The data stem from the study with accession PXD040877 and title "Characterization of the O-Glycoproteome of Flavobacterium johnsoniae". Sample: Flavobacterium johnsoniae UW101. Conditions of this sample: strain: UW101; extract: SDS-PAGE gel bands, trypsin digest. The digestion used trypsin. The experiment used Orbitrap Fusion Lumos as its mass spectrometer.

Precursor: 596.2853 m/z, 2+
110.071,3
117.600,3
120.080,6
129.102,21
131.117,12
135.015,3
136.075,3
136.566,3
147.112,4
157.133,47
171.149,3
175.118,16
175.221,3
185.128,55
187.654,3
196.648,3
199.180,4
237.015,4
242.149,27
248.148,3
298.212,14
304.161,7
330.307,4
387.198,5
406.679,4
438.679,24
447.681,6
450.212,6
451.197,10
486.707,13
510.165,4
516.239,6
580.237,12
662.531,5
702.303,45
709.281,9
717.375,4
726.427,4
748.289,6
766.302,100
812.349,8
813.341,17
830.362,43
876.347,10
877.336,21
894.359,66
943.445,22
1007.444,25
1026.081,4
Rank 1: ALIQGEEM[+15.9949]ER
Certainty: 99%
Alternatives: n/a
Mods: oxidation on M8; Precursor mass error: -3.4 ppm; Matched intensity: 79%; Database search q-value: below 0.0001; From protein: histidine kinase (Fjoh_0560, A5FMH3); Taxon: Flavobacterium johnsoniae; Residues whose order the peaks leave open: A1-L2
Explained peaks: 157.133 a2 | 175.118 y1 | 185.128 b2 | 242.149 internal-IQ | 298.212 b3 | 304.161 y2 | 387.198 y3-CH4SO | 438.679 y7-H2O^2+ | 447.681 y7^2+ | 451.197 y3 | 516.239 y4-CH4SO | 580.237 y4 | 702.303 y6-CH4SO | 709.281 y5 | 748.289 y6-H2O | 766.302 y6 | 830.362 y7-CH4SO | 876.347 y7-H2O | 877.336 y7-NH3 | 894.359 y7 | 943.445 y8-CH4SO | 1007.444 y8